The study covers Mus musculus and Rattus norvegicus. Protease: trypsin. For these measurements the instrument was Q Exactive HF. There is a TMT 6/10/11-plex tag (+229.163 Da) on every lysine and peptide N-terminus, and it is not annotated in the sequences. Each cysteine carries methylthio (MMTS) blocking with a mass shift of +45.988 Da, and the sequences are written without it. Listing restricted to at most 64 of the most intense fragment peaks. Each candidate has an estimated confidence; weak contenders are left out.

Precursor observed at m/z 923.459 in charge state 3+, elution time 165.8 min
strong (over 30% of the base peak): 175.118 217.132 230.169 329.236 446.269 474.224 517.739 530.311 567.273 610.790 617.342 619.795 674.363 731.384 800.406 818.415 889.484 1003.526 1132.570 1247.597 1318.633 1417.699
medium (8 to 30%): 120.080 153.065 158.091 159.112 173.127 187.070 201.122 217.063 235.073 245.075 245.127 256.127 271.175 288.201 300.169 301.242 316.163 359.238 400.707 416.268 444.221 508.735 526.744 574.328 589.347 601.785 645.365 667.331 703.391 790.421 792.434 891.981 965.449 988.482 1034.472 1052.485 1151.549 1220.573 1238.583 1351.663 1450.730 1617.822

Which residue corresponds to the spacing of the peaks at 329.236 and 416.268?
The distance between the peaks is 87.032, which fits the residue mass of serine (S), 87.032.

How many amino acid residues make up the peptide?
Residues: 25.

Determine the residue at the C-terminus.
Residue: arginine (R).

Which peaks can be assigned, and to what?
175.118 y1 +R
288.201 y2 +L
359.238 y3 +A
446.269 y4 +S
574.328 y5 +Q
645.365 y6 +A
792.434 y7 +F
889.484 y8 +P
1003.526 y9 +N
1132.570 y10 +E
1247.597 y11 +D
1318.633 y12 +A
1417.699 y13 +V
1617.822 y15 +SL
1220.573 y24++
329.236 b1 +V
416.268 b2 +S
530.311 b3 +N
617.342 b4 +S
674.363 b5 +G
731.384 b6 +G
818.415 b7 +S
965.449 b8 +M(ox)
1052.485 b9 +S
1151.549 b10 +V
1238.583 b11 +S
1351.663 b12 +L
1450.730 b13 +V
158.091 y1-NH3
271.175 y2-NH3
800.406 b7-H2O
988.482 b9-CH4SO
1034.472 b9-H2O
301.242 a1
589.347 a4
703.391 a6
790.421 a7
173.127 internal-SL-CO
187.070 internal-AD
201.122 internal-SL
217.063 internal-SM(ox)-H2O
217.132 internal-PF-CO
235.073 internal-SM(ox)
245.075 internal-DE
245.127 internal-PF
316.163 internal-PFA
444.221 internal-PFAQ
120.080 imm(F)
230.169 intact tag

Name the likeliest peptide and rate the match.
VSNSGGSM(ox)SVSLVADENPFAQSALR
Probability: 0.99

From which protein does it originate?
Gelsolin (Gsn, Q68FP1, Rattus norvegicus), residues 301 to 325.

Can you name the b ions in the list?
b1, b2, b3, b4, b5, b6, b7, b8, b9, b10, b11, b12 and b13.